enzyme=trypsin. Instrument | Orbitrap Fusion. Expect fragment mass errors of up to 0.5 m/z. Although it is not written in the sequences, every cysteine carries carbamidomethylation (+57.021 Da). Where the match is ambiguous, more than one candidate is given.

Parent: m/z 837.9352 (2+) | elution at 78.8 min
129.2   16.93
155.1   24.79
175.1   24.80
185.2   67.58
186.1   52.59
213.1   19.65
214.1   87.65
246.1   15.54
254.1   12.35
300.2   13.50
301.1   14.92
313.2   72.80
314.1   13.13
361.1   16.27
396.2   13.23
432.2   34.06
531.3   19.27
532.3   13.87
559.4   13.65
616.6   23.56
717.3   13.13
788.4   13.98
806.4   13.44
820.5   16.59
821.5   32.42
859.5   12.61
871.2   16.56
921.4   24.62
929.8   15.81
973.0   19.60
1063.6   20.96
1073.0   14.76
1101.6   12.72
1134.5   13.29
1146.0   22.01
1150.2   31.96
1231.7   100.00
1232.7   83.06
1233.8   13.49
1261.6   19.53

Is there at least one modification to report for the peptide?
No.

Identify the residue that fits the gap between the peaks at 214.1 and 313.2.
Delta = 99.1; match: valine (V) (residue mass 99.1).

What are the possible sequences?
NVVMPAAATGFAEQLR 0.99

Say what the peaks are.
175.1 is y1, 214.1 is b2, 313.2 is b3, 616.6 is y12^2 or y5, 820.5 is y7, 921.4 is y8, 1063.6 is y10, 1134.5 is y11, 1231.7 is y12, 1232.7 is y12 isotope

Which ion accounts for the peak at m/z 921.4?
Ion y8 is the peak at m/z 921.4: the last 8 residues (TGFAEQLR), charge 1+.

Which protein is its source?
Amidinotransferase (MSMEI_1379, I7FY62), residues 259 to 274 (shared; other genes: 1).

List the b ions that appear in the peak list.
b2 and b3.